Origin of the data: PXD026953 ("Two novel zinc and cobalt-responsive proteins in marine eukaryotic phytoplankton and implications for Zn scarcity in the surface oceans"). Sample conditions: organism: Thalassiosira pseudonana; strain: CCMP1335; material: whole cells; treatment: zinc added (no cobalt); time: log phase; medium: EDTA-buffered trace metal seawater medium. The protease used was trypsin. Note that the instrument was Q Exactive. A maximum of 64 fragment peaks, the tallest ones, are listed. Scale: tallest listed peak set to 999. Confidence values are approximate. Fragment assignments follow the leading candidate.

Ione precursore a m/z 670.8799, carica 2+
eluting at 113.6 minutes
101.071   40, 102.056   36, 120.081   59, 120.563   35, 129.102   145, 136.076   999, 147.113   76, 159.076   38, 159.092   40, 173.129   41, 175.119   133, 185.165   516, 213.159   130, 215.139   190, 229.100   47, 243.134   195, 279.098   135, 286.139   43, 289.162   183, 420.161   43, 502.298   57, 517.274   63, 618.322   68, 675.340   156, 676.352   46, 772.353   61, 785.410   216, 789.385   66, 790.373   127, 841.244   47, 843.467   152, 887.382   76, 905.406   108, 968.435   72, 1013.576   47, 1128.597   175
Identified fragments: 101.071 = immonium Q, 129.102 = y1-H2O, 147.113 = y1, 185.165 = a2, 213.159 = b2, 286.139 = internal DGI, 502.298 = y5, 843.467 = y8, 1013.576 = y10, 1128.597 = y11
Possible peptides: {"LVDGINQVANAVK": 0.90}
Chemical formula: C58H101N17O19; Theoretical neutral mass: 1339.7460 Da; Explained intensity: 30%; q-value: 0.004; From protein: Uncharacterized protein (THAPSDRAFT_6610, B8C4T7); Protein positions: 53-65; Observed mass: 1339.745 Da; Order not fixed by the main ion series: L1-V2, G4-I5, N6-V8, A9-V12
Probable second peptide in the scan: C(cam)LYDNGTLDNR (2+), giving 175.119 = y1, 289.162 = y2, 517.274 = y4, 618.322 = y5, 675.340 = y6, 789.385 = y7